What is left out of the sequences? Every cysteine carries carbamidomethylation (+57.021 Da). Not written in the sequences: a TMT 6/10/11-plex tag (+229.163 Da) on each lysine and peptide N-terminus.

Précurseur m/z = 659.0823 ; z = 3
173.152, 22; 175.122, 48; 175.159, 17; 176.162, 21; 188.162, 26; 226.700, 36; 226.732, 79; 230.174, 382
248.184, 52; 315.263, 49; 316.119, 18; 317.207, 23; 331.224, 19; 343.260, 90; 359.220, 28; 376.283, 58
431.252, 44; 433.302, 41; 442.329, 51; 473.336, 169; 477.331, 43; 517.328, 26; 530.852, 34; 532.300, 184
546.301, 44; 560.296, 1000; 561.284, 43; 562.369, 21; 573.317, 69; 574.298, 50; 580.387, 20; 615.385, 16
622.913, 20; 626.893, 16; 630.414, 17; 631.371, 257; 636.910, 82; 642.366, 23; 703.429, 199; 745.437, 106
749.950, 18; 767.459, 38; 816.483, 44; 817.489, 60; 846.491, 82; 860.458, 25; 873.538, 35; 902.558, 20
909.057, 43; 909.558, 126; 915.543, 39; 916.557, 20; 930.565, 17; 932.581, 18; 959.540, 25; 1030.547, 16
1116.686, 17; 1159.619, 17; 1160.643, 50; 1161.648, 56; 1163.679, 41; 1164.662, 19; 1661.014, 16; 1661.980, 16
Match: IVSESAVKPETK
Confidence: high, 99%
Calculated mass: 1974.1970 Da
Intensity explained: 29%
Bond coverage: 8 of 11
Fragment matches:
tag ion: 230.17
a1: 315.26
b1: 343.26
y1: 376.28
b2: 442.33
y2: 477.33
y5++: 530.85
y6++: 580.39
b8++: 636.91
y4: 703.43
b5: 745.44
b10++: 749.95
y10++: 767.46
b6: 816.48
b7: 915.54
b7 M+1: 916.56

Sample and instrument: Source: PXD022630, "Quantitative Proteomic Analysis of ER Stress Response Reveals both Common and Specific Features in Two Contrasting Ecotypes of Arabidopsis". Organism: Arabidopsis thaliana. Sample conditions: material: whole seedlings. Peptides were generated by digestion with trypsin. Fragment spectra were generated by HCD and measured on Q Exactive.